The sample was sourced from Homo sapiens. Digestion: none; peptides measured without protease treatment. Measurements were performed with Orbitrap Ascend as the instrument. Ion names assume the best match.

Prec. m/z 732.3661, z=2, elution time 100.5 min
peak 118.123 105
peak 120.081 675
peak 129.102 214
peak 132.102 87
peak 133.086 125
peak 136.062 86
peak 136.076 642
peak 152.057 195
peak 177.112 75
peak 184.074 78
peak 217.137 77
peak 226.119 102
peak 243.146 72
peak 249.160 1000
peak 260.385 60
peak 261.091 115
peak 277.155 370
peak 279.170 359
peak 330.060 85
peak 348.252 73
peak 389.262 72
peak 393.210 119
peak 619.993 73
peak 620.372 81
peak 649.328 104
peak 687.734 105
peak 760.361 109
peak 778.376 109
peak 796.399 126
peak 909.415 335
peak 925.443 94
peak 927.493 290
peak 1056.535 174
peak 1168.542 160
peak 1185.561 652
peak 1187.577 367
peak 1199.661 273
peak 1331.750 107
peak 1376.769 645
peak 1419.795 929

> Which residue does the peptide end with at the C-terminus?
L/I, that is, leucine or isoleucine.

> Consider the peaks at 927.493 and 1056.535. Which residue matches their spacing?
The two peaks differ by 129.042; this matches glutamate (E), residue mass 129.043.

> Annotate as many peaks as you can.
132.102 → y_1 +L
279.170 → y_2 +F
620.372 → y_5 +NKV
927.493 → y_8 +GSY
1056.535 → y_9 +E
1187.577 → y_10 +M
277.155 → b_2 +YL
1185.561 → b_10
1168.542 → b_10-17
249.160 → a_2
243.146 → int(NK)
261.091 → int(ME)
120.081 → imm. F
136.076 → imm. Y

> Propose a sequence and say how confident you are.
YLMEGSYNKVFL - 99%

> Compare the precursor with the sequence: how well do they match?
Calculation gives m/z 732.3656, hence an error of +0.7 ppm.

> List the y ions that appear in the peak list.
y1, y2, y5, y8, y9 and y10.

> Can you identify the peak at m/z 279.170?
The signal at m/z 279.170 is annotated y_2: the last 2 residues (FL), charge 1+.